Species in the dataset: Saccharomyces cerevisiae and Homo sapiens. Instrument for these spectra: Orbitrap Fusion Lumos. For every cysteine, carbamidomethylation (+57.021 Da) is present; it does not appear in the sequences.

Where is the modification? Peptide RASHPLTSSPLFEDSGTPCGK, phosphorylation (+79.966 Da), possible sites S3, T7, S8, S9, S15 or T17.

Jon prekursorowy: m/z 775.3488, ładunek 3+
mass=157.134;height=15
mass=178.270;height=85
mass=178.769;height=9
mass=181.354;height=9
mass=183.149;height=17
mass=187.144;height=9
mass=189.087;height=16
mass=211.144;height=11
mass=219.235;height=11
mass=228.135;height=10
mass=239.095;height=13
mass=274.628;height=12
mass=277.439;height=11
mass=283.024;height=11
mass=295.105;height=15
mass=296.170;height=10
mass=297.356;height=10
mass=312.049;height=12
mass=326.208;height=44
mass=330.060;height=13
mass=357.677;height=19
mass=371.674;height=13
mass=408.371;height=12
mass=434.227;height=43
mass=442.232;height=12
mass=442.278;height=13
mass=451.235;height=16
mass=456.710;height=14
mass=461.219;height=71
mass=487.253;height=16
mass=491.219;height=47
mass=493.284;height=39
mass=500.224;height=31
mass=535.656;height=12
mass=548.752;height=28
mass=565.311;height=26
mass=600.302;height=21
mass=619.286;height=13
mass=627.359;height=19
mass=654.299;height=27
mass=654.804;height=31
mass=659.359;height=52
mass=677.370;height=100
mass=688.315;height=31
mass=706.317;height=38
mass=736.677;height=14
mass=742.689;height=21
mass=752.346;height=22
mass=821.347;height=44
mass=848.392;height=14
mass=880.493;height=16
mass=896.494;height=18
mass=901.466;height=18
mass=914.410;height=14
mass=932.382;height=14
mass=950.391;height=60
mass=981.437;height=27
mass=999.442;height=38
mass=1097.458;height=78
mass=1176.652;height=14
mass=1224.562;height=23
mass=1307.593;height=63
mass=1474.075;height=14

Placement on S3 fits b6++ at 371.674 and y16++ at 848.392; placement on T7 does not. The fragment evidence, b6++ at 371.674 and y16++ at 848.392, agrees with S3 but not with S8. It is S3, and not S9, that fits b6++ at 371.674 and y16++ at 848.392. It is on S3, making the peptide RAS[Phospho]HPLTSSPLFEDSGTPCGK.

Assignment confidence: 90%
Labelled peaks:
ion	m/z
y10	1097.458
y4	461.219
y12	1307.593
y9	950.391
y8	821.347
b4-H3PO4	434.227
b9-H2O	999.442
y7	706.317
b9-H2O++	500.224
y7-H2O	688.315
y12++ M+1	654.804
b10-H2O++	548.752
y12++	654.299
b11-H3PO4++	565.311
b13++	752.346
precursor-H3PO4+++	742.689
internal-PL-CO	183.149
internal-TS	189.087
internal-PLFE	487.253
y16++	848.392
b8-H2O++	456.710
b6++	371.674
y6	619.286
internal-PL	211.144